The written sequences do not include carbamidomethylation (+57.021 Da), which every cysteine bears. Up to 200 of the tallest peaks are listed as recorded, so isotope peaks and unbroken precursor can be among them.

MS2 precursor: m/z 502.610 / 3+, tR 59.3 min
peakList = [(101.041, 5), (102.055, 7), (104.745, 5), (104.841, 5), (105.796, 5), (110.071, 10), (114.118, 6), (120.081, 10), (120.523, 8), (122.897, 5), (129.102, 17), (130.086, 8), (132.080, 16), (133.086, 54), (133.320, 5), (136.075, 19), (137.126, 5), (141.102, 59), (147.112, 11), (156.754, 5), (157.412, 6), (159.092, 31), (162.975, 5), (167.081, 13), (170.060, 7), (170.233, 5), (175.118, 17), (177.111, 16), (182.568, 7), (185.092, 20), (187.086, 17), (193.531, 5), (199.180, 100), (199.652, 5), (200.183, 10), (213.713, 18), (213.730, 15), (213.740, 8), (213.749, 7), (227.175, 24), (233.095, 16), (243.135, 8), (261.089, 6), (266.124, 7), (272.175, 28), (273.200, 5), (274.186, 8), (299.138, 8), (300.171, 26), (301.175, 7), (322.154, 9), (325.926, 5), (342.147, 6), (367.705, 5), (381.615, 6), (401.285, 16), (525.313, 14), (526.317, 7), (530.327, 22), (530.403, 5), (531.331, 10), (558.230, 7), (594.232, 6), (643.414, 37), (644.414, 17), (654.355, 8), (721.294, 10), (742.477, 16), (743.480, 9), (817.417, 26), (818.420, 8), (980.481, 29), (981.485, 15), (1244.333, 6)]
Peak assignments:
- Imm-E, 102.055
- Imm-H, 110.071
- y1-H2O, 129.102
- y1-NH3, 130.086
- Imm-Y, 136.075
- y1, 147.112
- Imm-W, 159.092
- a2, 199.180
- a2 M+1, 200.183
- b2, 227.175
- y4, 525.313
- y4 M+1, 526.317
- int YEHQ, 558.230
- y5, 654.355
- y6, 817.417
- y6 M+1, 818.420
- y7, 980.481
- y7 M+1, 981.485
Interpretation: LILWYYEHQLK
Conf.: 99%
Other candidates: n/a
Modified residues: none; Molecular formula: C75H108N16O17; Bond coverage: 6 of 10; From protein: CCAAT/enhancer-binding protein zeta (Cebpz, P53569); Protein's organism: Mus musculus; Precursor neutral mass: 1504.808 Da; Order taken from the database: L3-W4, H8-L10

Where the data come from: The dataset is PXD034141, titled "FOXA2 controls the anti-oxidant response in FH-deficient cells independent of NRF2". Taxon: Mus musculus. Conditions of this sample: strain: Fh1-/- clone 1 cell line; material: cells; genotype: Fh1 knockout; time: 48 hours culture; extract: RIME immunoprecipitation, on-bead tryptic digest. The digesting enzyme was trypsin. Instrument and fragmentation method: Q Exactive HF, HCD.